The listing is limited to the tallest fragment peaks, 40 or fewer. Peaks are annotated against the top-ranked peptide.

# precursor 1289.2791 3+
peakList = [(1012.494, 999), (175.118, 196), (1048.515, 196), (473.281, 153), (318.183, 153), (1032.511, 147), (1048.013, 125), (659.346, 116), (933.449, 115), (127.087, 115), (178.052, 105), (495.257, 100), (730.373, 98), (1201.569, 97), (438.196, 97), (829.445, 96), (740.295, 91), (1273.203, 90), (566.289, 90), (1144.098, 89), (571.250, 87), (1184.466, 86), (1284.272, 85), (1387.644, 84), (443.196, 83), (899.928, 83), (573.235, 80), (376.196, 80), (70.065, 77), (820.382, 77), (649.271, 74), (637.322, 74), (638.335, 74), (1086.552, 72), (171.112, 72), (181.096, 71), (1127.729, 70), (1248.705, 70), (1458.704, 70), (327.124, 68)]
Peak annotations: 175.12 y1 +R; 473.28 y4 +NIA; 659.35 y6 +GE; 730.37 y7 +A; 829.45 y8 +V; 1086.55 y11 +AAD; 1201.57 y12 +D; 1387.64 y13 +W; 1458.70 y14 +A; 1012.49 y20^2; 1048.01 y21^2 +A; 318.18 b3 +VFA; 820.38 b8; 933.45 b9 +L; 1032.51 b10 +V; 171.11 int(AV); 495.26 int(PPTAQ); 566.29 int(PPTAQA); 70.07 imm. P; 1048.52 y21^2 13C
Sequence: VFAVGDC(cam)ALVEQGPDNVAPPTAQAAWDAADVAGENIAR - probable
Modifications: carbamidomethylation on C7
Matched intensity: 65%
Cleavages seen: 15 of 37
Observed mass: 3864.815 Da
Stretches of unproven order: V1-A3, V4-A8, E11-V17, P19-A24, A28-D30, G33-E34, N35-A37

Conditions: The sample is from Haloferax mediterranei ATCC 33500. Proteolysis: trypsin. Tandem mass spectra were obtained by CID.